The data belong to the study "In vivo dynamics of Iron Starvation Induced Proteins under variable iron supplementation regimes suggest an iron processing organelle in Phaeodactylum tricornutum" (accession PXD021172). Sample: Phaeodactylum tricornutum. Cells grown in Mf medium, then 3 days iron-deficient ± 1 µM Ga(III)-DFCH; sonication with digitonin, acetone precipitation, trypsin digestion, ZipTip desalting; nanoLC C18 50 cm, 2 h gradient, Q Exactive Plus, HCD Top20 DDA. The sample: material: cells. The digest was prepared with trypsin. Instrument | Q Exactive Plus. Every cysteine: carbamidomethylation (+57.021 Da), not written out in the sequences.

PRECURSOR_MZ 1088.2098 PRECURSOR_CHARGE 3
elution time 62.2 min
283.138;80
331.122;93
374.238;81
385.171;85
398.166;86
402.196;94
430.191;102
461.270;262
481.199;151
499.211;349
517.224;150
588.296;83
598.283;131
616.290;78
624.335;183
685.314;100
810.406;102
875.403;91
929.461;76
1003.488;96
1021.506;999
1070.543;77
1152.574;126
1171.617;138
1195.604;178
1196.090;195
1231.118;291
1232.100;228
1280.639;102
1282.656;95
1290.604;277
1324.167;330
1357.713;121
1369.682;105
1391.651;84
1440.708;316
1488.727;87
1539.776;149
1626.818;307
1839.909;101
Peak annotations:
374.238 y3 +NLK
461.270 y4 +S
624.335 y5 +Y
810.406 y6 +W
1021.506 y8 +PN
1290.604 y11 +PGD
1391.651 y12 +T
929.461 y16(2+)
1195.604 y21(2+)
1231.118 y22(2+) +A
1280.639 y23(2+) +V
1324.167 y24(2+) +S
517.224 b6
616.290 b7 +V
1003.488 y8-18
1839.909 y16-18
385.171 b4-18
499.211 b6-18
598.283 b7-18
685.314 b8-18
588.296 a7
331.122 int TDGG
481.199 int PGDPN
Interpretation: SVTDGGVSVASAQVFRPNVTPGDPNWYSNLK
Match confidence: 90%
Formula: C144H220N40O47
Calculated monoisotopic mass: 3261.6055 Da
Bonds covered: 13 of 30
Measured neutral mass: 3261.608 Da